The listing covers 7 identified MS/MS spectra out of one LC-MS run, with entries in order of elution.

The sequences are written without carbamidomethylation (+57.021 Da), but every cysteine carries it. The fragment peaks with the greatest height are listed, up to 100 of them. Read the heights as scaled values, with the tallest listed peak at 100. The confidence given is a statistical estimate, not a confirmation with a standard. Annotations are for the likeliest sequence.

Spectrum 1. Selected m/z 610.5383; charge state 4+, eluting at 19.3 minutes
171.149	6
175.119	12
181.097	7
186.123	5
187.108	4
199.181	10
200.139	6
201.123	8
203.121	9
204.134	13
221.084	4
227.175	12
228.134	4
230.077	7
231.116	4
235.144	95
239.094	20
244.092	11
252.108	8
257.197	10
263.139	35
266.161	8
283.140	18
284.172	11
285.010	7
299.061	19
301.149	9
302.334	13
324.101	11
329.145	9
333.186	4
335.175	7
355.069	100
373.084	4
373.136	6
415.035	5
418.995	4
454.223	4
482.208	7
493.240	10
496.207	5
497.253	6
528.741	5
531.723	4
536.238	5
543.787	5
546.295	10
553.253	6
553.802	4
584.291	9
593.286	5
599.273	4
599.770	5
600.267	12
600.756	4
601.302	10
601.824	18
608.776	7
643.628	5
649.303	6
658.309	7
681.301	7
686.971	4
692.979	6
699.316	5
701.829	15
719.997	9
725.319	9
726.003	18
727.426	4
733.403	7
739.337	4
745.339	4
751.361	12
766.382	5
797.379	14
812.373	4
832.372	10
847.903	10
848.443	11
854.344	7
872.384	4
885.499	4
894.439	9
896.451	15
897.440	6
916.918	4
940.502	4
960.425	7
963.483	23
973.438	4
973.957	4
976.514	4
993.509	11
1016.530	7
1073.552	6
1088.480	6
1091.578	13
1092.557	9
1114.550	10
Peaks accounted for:
284.172	y(2) +HK
584.291	y(4) +HY
699.316	y(5) +D
940.502	y(7) +LK
1114.550	y(9) +SS
812.373	y(14)²⁺
847.903	y(15)²⁺ +A
973.438	y(17)²⁺ +NH
649.303	y(17)³⁺
692.979	y(18)³⁺ +M
726.003	y(19)³⁺ +V
263.139	b(2) +YV
493.240	b(4) +VM
266.161	y(2)-H2O
681.301	y(5)-H2O
739.337	y(13)-NH3²⁺
797.379	b(7)-H2O
235.144	a(2)
373.136	AEGD internal
Top candidate: YVVMNHAEGDHASSLKDHYHK isolated at M+1
Chance of being right: 98%
Bond coverage: 10 of 20 | Observed mass: 2438.124 Da (M+1 peak)

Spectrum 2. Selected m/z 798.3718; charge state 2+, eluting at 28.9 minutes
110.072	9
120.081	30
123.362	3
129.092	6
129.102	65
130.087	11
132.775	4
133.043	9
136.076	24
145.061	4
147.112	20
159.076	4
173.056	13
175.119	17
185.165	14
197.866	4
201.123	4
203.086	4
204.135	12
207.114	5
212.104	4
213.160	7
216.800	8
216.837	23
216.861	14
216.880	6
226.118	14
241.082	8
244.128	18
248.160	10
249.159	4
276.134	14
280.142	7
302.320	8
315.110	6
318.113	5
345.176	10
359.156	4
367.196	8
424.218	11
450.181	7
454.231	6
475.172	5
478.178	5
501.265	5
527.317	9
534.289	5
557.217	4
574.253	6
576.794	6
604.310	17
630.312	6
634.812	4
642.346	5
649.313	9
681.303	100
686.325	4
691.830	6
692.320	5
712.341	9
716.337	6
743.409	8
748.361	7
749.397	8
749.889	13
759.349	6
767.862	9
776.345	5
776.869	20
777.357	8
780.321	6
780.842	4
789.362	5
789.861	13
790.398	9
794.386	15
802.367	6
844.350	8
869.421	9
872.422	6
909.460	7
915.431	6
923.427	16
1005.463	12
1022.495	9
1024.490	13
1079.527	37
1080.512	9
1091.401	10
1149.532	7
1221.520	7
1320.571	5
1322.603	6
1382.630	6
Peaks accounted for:
147.112	y(1) +K
204.135	y(2) +G
367.196	y(3) +Y
424.218	y(4) +G
681.303	y(6) +PC
794.386	y(7) +I
923.427	y(8) +E
1022.495	y(9) +V
1079.527	y(10) +G
604.310	y(11)²⁺ +K
712.341	y(13)²⁺ +TD
173.056	b(1) +[Carbamyl]-E
574.253	b(5)
802.367	b(7) +VE
915.431	b(8) +I
129.102	y(1)-H2O
130.087	y(1)-NH3
777.357	y(7)-NH3
1005.463	y(9)-NH3
557.217	b(5)-NH3
145.061	a(1)
789.362	precursor-H2O²⁺
789.861	precursor-NH3²⁺
315.110	PCG internal
345.176	TDK internal
478.178	PCGY internal
133.043	imm(C(cam))
136.076	imm(Y)
Top candidate: [Carbamyl]-ETDKGVEIPCGYGK
Chance of being right: 90%
Bond coverage: 11 of 13 | Observed mass: 1594.729 Da

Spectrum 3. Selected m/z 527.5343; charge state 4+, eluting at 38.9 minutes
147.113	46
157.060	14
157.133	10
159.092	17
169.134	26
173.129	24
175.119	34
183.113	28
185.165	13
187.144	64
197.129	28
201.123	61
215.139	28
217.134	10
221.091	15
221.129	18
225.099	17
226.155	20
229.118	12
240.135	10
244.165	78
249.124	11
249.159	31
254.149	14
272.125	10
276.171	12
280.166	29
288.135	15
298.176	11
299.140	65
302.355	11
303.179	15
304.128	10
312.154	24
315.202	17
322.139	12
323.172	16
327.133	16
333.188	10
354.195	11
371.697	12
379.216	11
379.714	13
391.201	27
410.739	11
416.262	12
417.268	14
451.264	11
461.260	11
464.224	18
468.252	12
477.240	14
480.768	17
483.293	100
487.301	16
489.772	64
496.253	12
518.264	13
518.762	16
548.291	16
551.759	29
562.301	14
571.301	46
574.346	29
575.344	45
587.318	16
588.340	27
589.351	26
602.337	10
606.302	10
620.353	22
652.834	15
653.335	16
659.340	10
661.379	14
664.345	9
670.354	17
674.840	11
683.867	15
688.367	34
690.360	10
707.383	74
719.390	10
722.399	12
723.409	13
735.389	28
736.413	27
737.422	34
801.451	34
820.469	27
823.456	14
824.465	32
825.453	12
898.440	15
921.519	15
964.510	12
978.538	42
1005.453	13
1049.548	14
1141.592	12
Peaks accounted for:
147.113	y(1) +K
244.165	y(2) +P
315.202	y(3) +A
483.293	y(5) +PA
620.353	y(6) +H
707.383	y(7) +S
354.195	y(7)²⁺
820.469	y(8) +I
410.739	y(8)²⁺
921.519	y(9) +T
461.260	y(9)²⁺
978.538	y(10) +G
489.772	y(10)²⁺
1141.592	y(11) +Y
571.301	y(11)²⁺
652.834	y(12)²⁺ +Y
276.171	b(2) +FK
391.201	b(3) +D
587.318	b(5) +PV
688.367	b(6) +T
801.451	b(7) +L
964.510	b(8) +Y
226.155	y(2)-H2O
298.176	y(3)-NH3
690.360	y(7)-NH3
480.768	y(10)-H2O²⁺
562.301	y(11)-H2O²⁺
670.354	b(6)-H2O
240.135	PAA internal
304.128	YGT-H2O internal
312.154	DPV internal
322.139	YGT internal
653.335	y(12)²⁺ isotope
Top candidate: FKDPVTLYYGTISHPAAPK isolated at M+2
Chance of being right: 99%
Bond coverage: 15 of 18 | Observed mass: 2106.108 Da (M+2 peak)

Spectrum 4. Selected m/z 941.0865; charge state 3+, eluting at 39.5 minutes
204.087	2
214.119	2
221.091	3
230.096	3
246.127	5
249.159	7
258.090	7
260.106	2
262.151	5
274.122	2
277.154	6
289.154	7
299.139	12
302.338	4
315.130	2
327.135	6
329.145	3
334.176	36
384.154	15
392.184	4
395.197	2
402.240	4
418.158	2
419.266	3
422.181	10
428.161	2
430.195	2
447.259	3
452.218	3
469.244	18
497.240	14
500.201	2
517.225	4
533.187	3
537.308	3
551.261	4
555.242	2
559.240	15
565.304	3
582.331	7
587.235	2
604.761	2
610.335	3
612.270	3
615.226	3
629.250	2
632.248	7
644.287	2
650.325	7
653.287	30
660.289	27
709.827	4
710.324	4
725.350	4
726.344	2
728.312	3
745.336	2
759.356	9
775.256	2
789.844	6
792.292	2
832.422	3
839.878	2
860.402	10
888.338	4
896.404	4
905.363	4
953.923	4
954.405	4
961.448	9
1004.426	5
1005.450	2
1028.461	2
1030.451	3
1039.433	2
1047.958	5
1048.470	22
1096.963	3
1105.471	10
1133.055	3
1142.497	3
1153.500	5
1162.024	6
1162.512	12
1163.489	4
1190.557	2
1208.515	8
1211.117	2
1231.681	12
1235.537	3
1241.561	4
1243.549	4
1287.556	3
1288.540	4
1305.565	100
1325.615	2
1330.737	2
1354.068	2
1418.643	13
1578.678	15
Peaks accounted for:
262.151	y(2) +SR
422.181	y(3) +C
559.240	y(4) +H
660.289	y(5) +T
759.356	y(6) +V
860.402	y(7) +T
961.448	y(8) +T
1048.470	y(9) +S
1208.515	y(10) +C
604.761	y(10)²⁺
1305.565	y(11) +P
653.287	y(11)²⁺
1418.643	y(12) +L
709.827	y(12)²⁺
1578.678	y(13) +C
789.844	y(13)²⁺
896.404	y(15)²⁺ +NV
953.923	y(16)²⁺ +D
1004.426	y(17)²⁺ +T
1047.958	y(18)²⁺ +S
1105.471	y(19)²⁺ +D
1162.024	y(20)²⁺ +L
1243.549	y(21)²⁺ +Y
334.176	b(3) +LGY
497.240	b(4) +Y
725.350	b(6) +LD
1028.461	b(9) +STD
1142.497	b(10) +N
1241.561	b(11) +V
1287.556	y(11)-H2O
1288.540	y(11)-NH3
644.287	y(11)-H2O²⁺
1039.433	y(18)-NH3²⁺
1096.963	y(19)-NH3²⁺
1153.500	y(20)-NH3²⁺
469.244	a(4)
214.119	NV internal
221.091	GY internal
230.096	PC-CO internal
246.127	CL-CO internal
249.159	YL-CO internal
258.090	PC internal
260.106	VC internal
274.122	CL internal
277.154	YL internal
299.139	YY-CO internal
327.135	YY internal
329.145	DNV internal
384.154	GYY internal
392.184	YLD internal
418.158	STDN internal
430.195	TDNV internal
555.242	YYLD internal
710.324	y(12)²⁺ isotope
Top candidate: LGYYLDSTDNVCLPCSTTVTHCSR isolated at M+2
Chance of being right: 99%
Bond coverage: 20 of 23 | Observed mass: 2820.238 Da (M+2 peak)

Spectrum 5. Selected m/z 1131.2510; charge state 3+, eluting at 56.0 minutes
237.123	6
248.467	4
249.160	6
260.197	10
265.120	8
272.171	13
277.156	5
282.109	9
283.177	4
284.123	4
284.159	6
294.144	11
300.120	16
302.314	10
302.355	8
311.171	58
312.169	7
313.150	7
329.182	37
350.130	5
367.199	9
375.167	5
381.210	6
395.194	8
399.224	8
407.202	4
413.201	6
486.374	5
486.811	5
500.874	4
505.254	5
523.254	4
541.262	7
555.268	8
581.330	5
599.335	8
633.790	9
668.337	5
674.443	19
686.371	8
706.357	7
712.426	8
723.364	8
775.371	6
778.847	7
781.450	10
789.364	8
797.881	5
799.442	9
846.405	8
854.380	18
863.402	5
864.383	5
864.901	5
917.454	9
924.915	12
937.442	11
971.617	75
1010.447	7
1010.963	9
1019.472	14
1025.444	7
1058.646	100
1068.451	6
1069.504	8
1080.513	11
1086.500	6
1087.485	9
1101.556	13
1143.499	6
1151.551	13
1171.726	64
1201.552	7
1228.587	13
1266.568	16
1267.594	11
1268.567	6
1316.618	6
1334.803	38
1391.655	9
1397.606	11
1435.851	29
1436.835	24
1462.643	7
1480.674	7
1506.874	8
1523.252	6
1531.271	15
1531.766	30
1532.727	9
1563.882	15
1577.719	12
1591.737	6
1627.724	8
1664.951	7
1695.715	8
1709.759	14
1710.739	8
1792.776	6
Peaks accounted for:
260.197	y(2) +LK
486.374	y(4) +LI
674.443	y(6) +TS
971.617	y(9) +PTV
1058.646	y(10) +S
1171.726	y(11) +L
1334.803	y(12) +Y
1435.851	y(13) +T
1506.874	y(14) +A
1563.882	y(15) +G
1664.951	y(16) +T
1531.271	y(29)²⁺
329.182	b(3) +QSI
541.262	b(5) +PD
797.881	b(15)²⁺
863.402	b(16)²⁺ +M
311.171	b(3)-H2O
523.254	b(5)-H2O
723.364	b(7)-H2O
1228.587	b(12)-NH3
1391.655	b(13)-NH3
1577.719	b(15)-NH3
789.364	b(15)-NH3²⁺
854.380	b(16)-H2O²⁺
1019.472	b(20)-H2O²⁺
1201.552	b(23)-NH3²⁺
237.123	TY-CO internal
249.160	YL-CO internal
265.120	TY internal
277.156	YL internal
282.109	PDS-H2O internal
300.120	PDS internal
399.224	LSPT internal
413.201	SIPD internal
505.254	PQHAA internal
1531.766	y(29)²⁺ isotope
Top candidate: QSIPDSLPQHAAYADMTGATYLSPTVTSLILK isolated at M+2
Chance of being right: 90%
Bond coverage: 14 of 31 | From protein: Dynein heavy chain (QR46_1955, A0A132NVD8) | Taxon: Giardia duodenalis | Observed mass: 3390.731 Da (M+2 peak)

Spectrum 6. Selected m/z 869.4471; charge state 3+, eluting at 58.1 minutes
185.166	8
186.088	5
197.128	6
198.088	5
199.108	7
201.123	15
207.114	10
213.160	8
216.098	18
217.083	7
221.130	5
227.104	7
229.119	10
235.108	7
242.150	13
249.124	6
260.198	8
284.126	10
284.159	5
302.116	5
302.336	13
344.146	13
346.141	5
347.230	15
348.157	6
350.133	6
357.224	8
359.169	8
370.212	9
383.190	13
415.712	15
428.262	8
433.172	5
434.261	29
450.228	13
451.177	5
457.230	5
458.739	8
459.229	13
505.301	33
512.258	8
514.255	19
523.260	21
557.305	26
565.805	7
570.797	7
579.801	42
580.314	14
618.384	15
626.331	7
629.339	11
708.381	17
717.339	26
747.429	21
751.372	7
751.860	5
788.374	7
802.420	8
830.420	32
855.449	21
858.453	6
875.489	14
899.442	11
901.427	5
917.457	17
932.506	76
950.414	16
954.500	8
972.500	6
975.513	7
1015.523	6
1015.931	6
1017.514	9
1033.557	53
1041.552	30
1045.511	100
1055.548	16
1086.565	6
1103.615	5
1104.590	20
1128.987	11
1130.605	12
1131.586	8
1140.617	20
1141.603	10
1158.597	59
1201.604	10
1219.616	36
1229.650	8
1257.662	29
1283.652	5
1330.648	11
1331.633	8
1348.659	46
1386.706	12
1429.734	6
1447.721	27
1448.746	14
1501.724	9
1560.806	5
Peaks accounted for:
260.198	y(2) +IK
347.230	y(3) +S
434.261	y(4) +S
505.301	y(5) +A
618.384	y(6) +I
747.429	y(7) +E
875.489	y(8) +Q
932.506	y(9) +G
1033.557	y(10) +T
1104.590	y(11) +A
1219.616	y(12) +D
1348.659	y(13) +E
1447.721	y(14) +V
1560.806	y(15) +I
357.224	b(3) +RTV
428.262	b(4) +A
557.305	b(5) +E
717.339	b(6) +C
359.169	b(6)²⁺
830.420	b(7) +L
415.712	b(7)²⁺
917.457	b(8) +S
459.229	b(8)²⁺
1045.511	b(9) +Q
523.260	b(9)²⁺
1158.597	b(10) +I
579.801	b(10)²⁺
1257.662	b(11) +V
629.339	b(11)²⁺
1386.706	b(12) +E
1501.724	b(13) +D
751.372	b(13)²⁺
858.453	y(8)-NH3
1201.604	y(12)-H2O
1330.648	y(13)-H2O
1331.633	y(13)-NH3
1429.734	y(14)-H2O
899.442	b(8)-H2O
450.228	b(8)-H2O²⁺
514.255	b(9)-H2O²⁺
570.797	b(10)-H2O²⁺
802.420	a(7)
1017.514	a(9)
1130.605	a(10)
185.166	IV-CO internal
186.088	GQ internal
198.088	SQ-H2O internal
201.123	TV internal
213.160	IV internal
216.098	SQ internal
229.119	VE internal
242.150	QI internal
344.146	VED internal
457.230	IVED internal
Top candidate: RTVAECLSQIVEDATGQEIASSIK isolated at M+1
Chance of being right: 99%
Bond coverage: 20 of 23 | From protein: Heat repeat family protein / Ser/Thr phosphatase 2A/ 65kDa reg sub A (QR46_4355, A0A132NNK2) | Taxon: Giardia duodenalis | Observed mass: 2605.319 Da (M+1 peak)

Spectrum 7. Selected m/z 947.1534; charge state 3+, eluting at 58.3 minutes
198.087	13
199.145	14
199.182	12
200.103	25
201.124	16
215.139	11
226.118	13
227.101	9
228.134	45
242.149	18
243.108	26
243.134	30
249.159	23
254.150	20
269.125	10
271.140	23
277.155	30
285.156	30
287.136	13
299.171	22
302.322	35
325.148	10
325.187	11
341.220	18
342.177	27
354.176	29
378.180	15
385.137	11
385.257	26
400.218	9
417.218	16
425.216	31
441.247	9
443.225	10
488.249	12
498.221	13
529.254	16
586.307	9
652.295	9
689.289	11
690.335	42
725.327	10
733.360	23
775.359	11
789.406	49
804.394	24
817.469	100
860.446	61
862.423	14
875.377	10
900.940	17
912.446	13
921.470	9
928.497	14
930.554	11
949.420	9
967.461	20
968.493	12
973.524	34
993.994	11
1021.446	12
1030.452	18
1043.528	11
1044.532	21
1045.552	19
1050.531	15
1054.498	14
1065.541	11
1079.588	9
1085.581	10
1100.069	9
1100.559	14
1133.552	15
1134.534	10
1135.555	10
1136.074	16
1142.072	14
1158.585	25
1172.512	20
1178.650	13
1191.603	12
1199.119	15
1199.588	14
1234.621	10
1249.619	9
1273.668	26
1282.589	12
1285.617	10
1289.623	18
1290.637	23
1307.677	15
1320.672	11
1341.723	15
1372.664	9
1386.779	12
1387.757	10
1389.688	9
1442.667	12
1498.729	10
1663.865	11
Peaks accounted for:
928.497	y(8)
1043.528	y(9) +D
900.940	y(16)²⁺
993.994	y(18)²⁺ +AD
1050.531	y(19)²⁺ +L
1100.069	y(20)²⁺ +V
1135.555	y(21)²⁺ +A
1199.588	y(22)²⁺ +Q
200.103	b(2) +AQ
271.140	b(3) +A
342.177	b(4) +A
441.247	b(5) +V
325.148	b(4)-NH3
1663.865	b(17)-NH3
1044.532	y(9) isotope
Top candidate: AQAAVQAVLADDMALVLDDNSEPIGRR isolated at M+1
Chance of being right: 85%
Runners-up: another sequence or form - 15%
Bond coverage: 11 of 26 | Observed mass: 2838.438 Da (M+1 peak)

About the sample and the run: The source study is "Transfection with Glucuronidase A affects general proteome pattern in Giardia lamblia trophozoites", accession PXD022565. Source organism: Giardia duodenalis assemblage B. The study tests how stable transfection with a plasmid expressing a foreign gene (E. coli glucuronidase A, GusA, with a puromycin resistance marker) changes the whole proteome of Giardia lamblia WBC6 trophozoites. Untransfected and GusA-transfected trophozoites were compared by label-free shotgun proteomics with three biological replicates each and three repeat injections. Experimental condition: strain: WBC6; material: trophozoites; genotype: wild type (untransfected); medium: modified TYI-S-33. The sample was digested using trypsin. Acquired on Q Exactive HF with HCD.